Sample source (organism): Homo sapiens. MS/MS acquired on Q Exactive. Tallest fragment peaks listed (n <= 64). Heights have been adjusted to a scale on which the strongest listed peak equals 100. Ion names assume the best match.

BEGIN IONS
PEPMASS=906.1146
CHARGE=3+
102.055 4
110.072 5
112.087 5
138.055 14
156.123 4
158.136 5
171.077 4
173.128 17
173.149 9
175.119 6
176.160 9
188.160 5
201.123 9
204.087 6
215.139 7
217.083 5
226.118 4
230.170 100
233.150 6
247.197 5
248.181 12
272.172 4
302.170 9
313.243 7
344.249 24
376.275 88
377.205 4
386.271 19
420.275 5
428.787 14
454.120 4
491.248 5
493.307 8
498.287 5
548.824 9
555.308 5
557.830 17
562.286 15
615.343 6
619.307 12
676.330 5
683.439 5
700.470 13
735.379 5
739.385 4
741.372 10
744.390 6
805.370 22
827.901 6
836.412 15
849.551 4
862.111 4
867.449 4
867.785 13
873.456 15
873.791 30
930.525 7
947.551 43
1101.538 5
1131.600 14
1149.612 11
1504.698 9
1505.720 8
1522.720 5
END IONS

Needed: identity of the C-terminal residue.
Lysine (K).

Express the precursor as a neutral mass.
2715.322 Da, which is the difference m/z − 1.00728 multiplied by 3.

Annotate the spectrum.
y(1) +K(tmt) = 376.275, y(4) +PAR = 700.470, y(5)^2 +R = 428.787, y(6)^2 +E = 493.307, y(7)^2 +E = 557.830, y(8)^2 +D = 615.343, y(10)^2 +EE = 744.390, b(1) +(tmt)-R = 386.271, b(6) = 947.551, y(4)-NH3 = 683.439, y(5)-NH3^2 = 420.275, y(7)-H2O^2 = 548.824, y(10)-H2O^2 = 735.379, y(12)-H3PO4^2 = 836.412, b(6)-NH3 = 930.525, b(8)-H3PO4 = 1131.600, b(11)-H3PO4 = 1504.698, parent-H3PO4^3 = 873.456, immonium E = 102.055, immonium R-NH3 = 112.087, whole tag = 230.170, parent-H3PO4^3 iso1 = 873.791, b(11)-H3PO4 iso1 = 1505.720

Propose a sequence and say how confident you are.
1) (tmt)-RGLLYDS(ph)DEEDEERPARK(tmt) (0.99)

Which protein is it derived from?
DNA replication licensing factor MCM2 (MCM2, P49736), residues 133 to 150.